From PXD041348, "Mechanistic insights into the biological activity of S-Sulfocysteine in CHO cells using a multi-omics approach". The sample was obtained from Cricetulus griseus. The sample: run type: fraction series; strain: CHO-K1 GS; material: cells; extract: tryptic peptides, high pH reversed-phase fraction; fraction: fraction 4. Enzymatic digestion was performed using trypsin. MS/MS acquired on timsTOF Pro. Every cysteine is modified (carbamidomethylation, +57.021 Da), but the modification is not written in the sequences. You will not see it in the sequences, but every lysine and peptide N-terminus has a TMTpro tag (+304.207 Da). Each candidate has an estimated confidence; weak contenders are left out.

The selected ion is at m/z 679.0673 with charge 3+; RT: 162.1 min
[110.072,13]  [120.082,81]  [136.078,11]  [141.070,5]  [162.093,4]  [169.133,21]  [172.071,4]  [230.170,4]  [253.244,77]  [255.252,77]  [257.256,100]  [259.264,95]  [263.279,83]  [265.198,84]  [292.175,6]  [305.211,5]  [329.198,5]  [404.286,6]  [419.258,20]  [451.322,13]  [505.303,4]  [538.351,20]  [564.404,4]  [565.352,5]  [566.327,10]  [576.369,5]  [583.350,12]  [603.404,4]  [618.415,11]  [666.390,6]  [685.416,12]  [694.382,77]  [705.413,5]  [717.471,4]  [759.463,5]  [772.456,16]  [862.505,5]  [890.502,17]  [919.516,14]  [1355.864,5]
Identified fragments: 451.32 y1+ +K, 538.35 y2+ +S, 685.42 y3+ +F, 772.46 y4+ +S, 919.52 y5+ +F, 419.26 b1+ +N, 566.33 b2+ +F, 694.38 b3+ +Q, 890.50 b5+ +PV, 666.39 a3+, 862.51 a5+, 120.08 F immonium
Proposed sequence: NFQPVIIFSFSK [0.99]
PTMs: only the fixed ones | Bonds covered: 9 of 11 | Neutral mass: 2034.180 Da